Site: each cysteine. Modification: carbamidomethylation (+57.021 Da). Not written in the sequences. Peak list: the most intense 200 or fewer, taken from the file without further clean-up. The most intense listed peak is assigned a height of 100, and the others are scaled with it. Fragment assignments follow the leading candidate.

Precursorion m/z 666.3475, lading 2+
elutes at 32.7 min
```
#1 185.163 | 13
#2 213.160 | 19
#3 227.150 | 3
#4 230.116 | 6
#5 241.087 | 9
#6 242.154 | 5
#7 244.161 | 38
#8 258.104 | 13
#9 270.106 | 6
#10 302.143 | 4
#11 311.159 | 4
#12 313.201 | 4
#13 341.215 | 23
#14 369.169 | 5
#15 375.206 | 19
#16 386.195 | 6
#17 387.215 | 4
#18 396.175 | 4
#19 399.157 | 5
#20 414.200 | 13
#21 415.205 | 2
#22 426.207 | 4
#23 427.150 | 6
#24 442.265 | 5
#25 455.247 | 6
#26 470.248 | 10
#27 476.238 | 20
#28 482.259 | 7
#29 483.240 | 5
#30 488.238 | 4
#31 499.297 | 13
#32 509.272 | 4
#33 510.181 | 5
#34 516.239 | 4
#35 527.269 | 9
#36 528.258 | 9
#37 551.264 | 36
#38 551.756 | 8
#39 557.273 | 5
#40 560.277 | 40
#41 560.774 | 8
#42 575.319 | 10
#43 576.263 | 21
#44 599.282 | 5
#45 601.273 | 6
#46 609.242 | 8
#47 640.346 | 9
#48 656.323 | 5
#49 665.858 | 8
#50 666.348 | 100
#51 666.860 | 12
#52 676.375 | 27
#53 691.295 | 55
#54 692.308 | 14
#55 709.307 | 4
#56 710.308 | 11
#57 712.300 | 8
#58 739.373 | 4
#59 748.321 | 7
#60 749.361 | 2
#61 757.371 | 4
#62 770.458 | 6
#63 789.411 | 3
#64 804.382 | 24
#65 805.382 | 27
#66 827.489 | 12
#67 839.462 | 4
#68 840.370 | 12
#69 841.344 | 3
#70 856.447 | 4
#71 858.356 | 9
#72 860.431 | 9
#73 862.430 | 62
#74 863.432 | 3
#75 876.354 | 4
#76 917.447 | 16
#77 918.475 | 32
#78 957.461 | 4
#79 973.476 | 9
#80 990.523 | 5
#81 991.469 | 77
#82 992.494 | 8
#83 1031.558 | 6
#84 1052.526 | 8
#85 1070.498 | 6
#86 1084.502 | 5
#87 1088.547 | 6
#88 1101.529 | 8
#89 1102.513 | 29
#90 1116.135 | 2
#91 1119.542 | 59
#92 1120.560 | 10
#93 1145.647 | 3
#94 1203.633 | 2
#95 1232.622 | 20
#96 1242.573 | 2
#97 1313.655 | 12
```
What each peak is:
244.161,y2+ +PK
375.206,y3+ +M
575.319,y5+ +VT
676.375,y6+ +T
862.430,y8+ +GE
991.469,y9+ +E
1119.542,y10+ +Q
560.277,y10++
1232.622,y11+ +L
213.160,b2+ +VL
341.215,b3+ +Q
656.323,b6+ +EGE
757.371,b7+ +T
856.447,b8+ +V
1088.547,b10+ +TM
973.476,y9-H2O+
1101.529,y10-H2O+
1102.513,y10-NH3+
551.264,y10-H2O++
551.756,y10-NH3++
509.272,b5-H2O+
739.373,b7-H2O+
1070.498,b10-H2O+
185.163,a2+
666.348,precursor++
560.774,y10++ isotope
863.432,y8+ isotope
ID: VLQEGETVTMPK [99%]
Chemical formula: C57H98N14O20S | Monoisotopic mass: 1330.6803 Da | Precursor mass error: +0.1 ppm | Share of listed intensity explained: 52% | Organism: Mus musculus | Observed mass: 1330.680 Da | Order not shown by the fragments: G5-E6, P11-K12

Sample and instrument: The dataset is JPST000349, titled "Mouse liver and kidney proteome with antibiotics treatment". The sample analysed here came from Mus musculus. The proteins underwent trypsin digestion. Source instrument: TripleTOF 5600.